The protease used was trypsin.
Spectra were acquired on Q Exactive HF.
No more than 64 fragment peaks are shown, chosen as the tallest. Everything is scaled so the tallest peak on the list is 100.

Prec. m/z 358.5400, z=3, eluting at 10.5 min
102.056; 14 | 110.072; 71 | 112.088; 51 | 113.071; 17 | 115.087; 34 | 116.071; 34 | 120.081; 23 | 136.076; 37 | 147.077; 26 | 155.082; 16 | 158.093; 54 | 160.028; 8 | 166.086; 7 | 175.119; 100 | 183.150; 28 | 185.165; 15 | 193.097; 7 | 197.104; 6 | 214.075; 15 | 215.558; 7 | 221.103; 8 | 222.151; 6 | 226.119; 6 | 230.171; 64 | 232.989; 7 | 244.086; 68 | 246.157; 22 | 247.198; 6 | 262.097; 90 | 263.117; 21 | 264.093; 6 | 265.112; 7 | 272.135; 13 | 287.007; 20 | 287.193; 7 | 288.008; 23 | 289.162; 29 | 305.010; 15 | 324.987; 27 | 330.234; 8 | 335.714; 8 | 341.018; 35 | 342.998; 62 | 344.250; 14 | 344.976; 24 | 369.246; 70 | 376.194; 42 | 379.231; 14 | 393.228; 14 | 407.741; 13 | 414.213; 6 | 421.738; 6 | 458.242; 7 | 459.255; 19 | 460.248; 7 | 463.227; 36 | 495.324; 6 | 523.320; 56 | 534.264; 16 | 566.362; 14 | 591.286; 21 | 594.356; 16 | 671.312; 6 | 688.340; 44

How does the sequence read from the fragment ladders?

The neutral mass of the precursor (m/z 358.5400, 3+) is 1072.598 Da.

For the y series, read from the C-terminus and start from water plus a proton (19.018):
y1 175.119: +156.101 = R
y 289.162: +114.043 = a gap consistent with N, or G + G
y 376.194: +87.032 = S
y 463.227: +87.033 = S
y 534.264: +71.037 = A
y 591.286: +57.022 = G
y 688.340: +97.054 = P
Whole peptide (MH+) minus the last y ion: 385.27 = R with the terminal +229.16

Partial sequence: (tmt)-RPGASS[114.043]R.

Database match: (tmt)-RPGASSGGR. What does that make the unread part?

The gap of 114.043 is GG, calculated 114.043.
Whole peptide: calculated 1072.594 Da, measured 1072.598.

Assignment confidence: firm
Identified fragments: 112.088 [Imm-R-NH3], 158.093 [y1-NH3], 175.119 [y1], 226.119 [internal PGA], 230.171 [intact tag], 272.135 [y3-NH3], 289.162 [y3], 376.194 [y4], 393.228 [b6++], 421.738 [b7++], 463.227 [y5], 523.320 [b3-NH3], 534.264 [y6], 591.286 [y7], 594.356 [b4-NH3], 671.312 [y8-NH3], 688.340 [y8]